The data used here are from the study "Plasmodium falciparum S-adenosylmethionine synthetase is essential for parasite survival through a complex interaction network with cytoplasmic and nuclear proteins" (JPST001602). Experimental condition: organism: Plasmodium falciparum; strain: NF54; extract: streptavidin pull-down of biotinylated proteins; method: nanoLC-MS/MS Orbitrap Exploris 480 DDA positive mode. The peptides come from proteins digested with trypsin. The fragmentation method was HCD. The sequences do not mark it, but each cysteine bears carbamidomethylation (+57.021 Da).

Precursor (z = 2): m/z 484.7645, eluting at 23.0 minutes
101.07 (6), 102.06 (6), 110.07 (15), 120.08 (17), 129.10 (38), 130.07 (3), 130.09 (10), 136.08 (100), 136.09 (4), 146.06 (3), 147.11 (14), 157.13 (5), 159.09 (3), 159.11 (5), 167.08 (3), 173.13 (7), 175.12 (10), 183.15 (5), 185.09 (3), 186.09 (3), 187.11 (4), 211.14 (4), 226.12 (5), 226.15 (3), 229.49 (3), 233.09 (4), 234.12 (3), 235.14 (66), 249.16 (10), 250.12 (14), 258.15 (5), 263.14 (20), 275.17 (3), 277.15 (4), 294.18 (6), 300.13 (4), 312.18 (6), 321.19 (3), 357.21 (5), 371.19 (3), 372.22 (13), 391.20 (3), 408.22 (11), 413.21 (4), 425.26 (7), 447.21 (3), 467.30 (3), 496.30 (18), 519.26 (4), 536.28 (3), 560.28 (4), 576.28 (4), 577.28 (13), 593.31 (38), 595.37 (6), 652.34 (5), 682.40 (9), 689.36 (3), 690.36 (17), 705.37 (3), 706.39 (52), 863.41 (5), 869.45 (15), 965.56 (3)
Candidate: VYIGQNFK (prob. 99%)
Molecular formula: C46H69N11O12 | Theoretical neutral mass: 967.5127 Da | Mass error: +1.8 ppm | Intensity explained: 62% | Bonds covered: 7 of 7 | Measured neutral mass: 967.514 Da
Annotated peaks:
101.07	immonium Q
120.08	immonium F
129.10	y1-H2O
130.09	y1-NH3
136.08	immonium Y
147.11	y1
186.09	internal GQ
235.14	a2
263.14	b2
277.15	y2-NH3
294.18	y2
300.13	internal GQN
391.20	y3-NH3
408.22	y3
413.21	internal IGQN
519.26	y4-NH3
536.28	y4
576.28	y5-NH3
593.31	y5
689.36	y6-NH3
706.39	y6
869.45	y7
Likely co-fragmented peptide: EDLKPSVSVALHR/3 at m/z 484.27, with y1 175.12, y2 312.18, y3 425.26, y4 496.30, y5 595.37, y6 682.40, y9 965.56